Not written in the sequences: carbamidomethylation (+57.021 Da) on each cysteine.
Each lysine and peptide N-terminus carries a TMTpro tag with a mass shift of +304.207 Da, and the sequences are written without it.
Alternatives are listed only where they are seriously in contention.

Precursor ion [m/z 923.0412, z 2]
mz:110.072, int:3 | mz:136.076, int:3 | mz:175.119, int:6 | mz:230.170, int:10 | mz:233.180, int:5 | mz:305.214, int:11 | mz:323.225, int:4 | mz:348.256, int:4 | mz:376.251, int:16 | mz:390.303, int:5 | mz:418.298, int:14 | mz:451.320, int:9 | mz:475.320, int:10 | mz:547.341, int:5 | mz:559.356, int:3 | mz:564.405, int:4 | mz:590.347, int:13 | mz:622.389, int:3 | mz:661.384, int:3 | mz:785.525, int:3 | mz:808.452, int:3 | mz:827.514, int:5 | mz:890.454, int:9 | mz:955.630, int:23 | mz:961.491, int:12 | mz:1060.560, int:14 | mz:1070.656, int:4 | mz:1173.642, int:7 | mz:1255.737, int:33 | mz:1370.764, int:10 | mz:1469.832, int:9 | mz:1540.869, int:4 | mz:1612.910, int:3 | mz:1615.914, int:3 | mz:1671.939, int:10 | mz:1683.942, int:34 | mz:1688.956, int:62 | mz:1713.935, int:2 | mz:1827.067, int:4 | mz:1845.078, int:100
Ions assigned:
175.119,y1+
305.214,tag ion
348.256,a1+
376.251,b1+
475.320,b2+
559.356,y5+
590.347,b3+
785.525,y7+
890.454,b6+
955.630,y9+
961.491,b7+
1060.560,b8+
1070.656,y10+
1173.642,b9+
1255.737,y12+
1370.764,y13+
1469.832,y14+
1845.078,precursor+
Sequence: AVN(deam)GQDAVIIILGTR 99%
Elemental formula: C75[13C]7H142N20[15N]2O25
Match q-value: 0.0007
Source protein: Flavin reductase (NADPH) (BLVRB, A0A9F5IYG6)
Position in protein: 177-191
Neutral mass: 1844.068 Da
Order taken from the database: G4-Q5, I11-T14

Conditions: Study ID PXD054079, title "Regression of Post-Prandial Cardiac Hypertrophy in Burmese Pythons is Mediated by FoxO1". The sample derives from Python bivittatus. The sample: material: heart ventricle tissue; mixed: pooled feeding timepoints (TMT multiplex). The enzyme used for digestion was trypsin. Acquired on Q Exactive HF-X. Charge deconvolution was applied to those fragments whose charge was readable.